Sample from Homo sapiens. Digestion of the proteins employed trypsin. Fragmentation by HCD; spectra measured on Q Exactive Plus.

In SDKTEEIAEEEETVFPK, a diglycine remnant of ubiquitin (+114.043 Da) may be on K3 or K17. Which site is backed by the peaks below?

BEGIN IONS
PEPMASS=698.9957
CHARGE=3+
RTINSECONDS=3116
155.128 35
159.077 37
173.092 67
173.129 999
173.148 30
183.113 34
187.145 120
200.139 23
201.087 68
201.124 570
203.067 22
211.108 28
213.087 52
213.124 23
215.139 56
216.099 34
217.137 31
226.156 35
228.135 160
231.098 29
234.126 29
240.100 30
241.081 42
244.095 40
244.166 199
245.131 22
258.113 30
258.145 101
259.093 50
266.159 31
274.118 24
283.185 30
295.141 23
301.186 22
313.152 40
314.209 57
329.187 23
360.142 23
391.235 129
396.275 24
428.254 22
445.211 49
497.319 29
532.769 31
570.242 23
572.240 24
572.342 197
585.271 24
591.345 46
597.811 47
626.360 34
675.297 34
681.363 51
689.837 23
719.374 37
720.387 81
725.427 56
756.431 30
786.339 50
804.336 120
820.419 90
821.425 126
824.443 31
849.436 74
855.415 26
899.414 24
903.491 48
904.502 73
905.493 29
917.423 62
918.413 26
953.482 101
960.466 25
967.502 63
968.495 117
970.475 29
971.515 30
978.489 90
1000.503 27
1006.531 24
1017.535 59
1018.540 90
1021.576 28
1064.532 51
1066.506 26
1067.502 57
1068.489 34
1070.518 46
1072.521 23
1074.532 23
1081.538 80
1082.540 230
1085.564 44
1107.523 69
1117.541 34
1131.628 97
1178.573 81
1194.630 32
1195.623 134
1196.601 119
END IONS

The site of modification is K3; the peptide is SDK[+114.0429]TEEIAEEEETVFPK. For y2 at 244.166, y3 at 391.235 and b6 at 804.336, K3 gives a match and placement on K17 gives none.

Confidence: almost certain
Peak annotations:
* 244.17 = y2
* 391.24 = y3
* 591.35 = y5
* 720.39 = y6
* 849.44 = y7
* 978.49 = y8
* 1107.52 = y9
* 1178.57 = y10
* 203.07 = b2
* 445.21 = b3
* 675.30 = b5
* 804.34 = b6
* 917.42 = b7
* 226.16 = y2-H2O
* 960.47 = y8-H2O
* 786.34 = b6-H2O
* 899.41 = b7-H2O
Apparently also in the isolation window: TVINFTM[+15.9949]PNTIK [z=2] - b2 201.12, b3 314.21, b4 428.25, y5 572.34, y6 719.37, y7 820.42, y9 1081.54